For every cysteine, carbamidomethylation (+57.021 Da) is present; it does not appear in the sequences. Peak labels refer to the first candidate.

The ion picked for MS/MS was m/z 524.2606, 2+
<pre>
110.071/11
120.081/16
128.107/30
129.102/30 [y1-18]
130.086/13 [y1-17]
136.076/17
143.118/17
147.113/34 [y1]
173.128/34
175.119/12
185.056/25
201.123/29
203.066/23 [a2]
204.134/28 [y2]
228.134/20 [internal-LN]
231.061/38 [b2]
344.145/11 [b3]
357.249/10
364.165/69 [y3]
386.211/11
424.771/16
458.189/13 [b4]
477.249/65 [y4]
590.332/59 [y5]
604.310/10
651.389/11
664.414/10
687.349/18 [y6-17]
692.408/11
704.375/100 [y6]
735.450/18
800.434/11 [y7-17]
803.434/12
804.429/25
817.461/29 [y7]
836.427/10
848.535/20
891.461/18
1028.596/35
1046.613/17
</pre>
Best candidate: DDLNLLCGK (high)
Modified residues: only the fixed ones
Chemical formula: C43H74N12O16S
Mass error: +0.0 ppm
Intensity explained: 57%
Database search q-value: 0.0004

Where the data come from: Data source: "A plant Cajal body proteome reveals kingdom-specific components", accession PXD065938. Origin (species): Nicotiana benthamiana. The sample: material: leaf nuclear fractions and isolated Cajal bodies; extract: fluorescence-activated sorted nuclei and particles, crosslink reversed; method: label-free, Orbitrap Exploris 480, top20 HCD; pooled peak list. The protein sample was treated with trypsin for digestion. These are deconvoluted peaks, so an ion of higher charge, the precursor included, can appear at its 1+ m/z.